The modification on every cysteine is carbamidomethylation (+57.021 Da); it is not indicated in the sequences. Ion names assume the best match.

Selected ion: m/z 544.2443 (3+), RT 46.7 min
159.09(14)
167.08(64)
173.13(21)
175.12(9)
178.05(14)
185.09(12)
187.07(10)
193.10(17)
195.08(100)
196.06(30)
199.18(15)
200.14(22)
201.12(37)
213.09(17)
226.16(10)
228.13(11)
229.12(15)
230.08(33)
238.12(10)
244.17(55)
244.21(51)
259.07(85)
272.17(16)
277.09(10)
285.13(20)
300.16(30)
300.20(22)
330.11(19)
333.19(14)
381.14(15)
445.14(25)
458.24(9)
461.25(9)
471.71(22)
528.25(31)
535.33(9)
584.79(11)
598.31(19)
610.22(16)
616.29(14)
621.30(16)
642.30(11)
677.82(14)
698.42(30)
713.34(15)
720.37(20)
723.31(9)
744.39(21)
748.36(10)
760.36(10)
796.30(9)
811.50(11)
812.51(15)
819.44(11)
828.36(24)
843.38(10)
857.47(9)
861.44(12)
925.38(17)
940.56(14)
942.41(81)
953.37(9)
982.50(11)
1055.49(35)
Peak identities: 259.07 = b2-H2O; 942.41 = y7; 1055.49 = y8; 528.25 = y8^2; 300.16 = internal-ADI; 445.14 = b4-H2O; 828.36 = y6; 471.71 = y7^2; 598.31 = y4; 330.11 = b3-H2O; 925.38 = y7-NH3; 213.09 = b2-CH4SO; 713.34 = y5; 333.19 = y2; 677.82 = y11^2; 159.09 = imm. W; 584.79 = y9^2; 642.30 = y10^2; 277.09 = b2; 461.25 = y3
Peptide call: EM(+15.99)ADIINDDHQWK, probability 99%
Mods: oxidation on M2 | Calculated monoisotopic mass: 1629.7093 Da | Mass error: +1.1 ppm | Explained intensity: 36% | Bond coverage: 10 of 12 | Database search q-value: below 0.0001 | Source protein: Coatomer subunit beta' (EHI_004590, A0A8U0WQ02) | Residues: 653-665 | Observed mass: 1629.711 Da
Likely interfering peptide: LPSSEHYVVYGEPR (3+), giving 175.12 = y1; 272.17 = y2; 458.24 = y4; 621.30 = y5; 720.37 = y6; 819.44 = y7; 982.50 = y8

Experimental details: The sample comes from Entamoeba histolytica HM-1:IMSS. The sample: strain: HM-1:IMSS; material: trophozoites; genotype: empty vector (pEhEx-HA mock); treatment: DSP crosslinking; medium: BIS medium; extract: anti-HA co-immunoprecipitation eluate. Protein digestion was performed with trypsin. Instrument used: Orbitrap Fusion Lumos.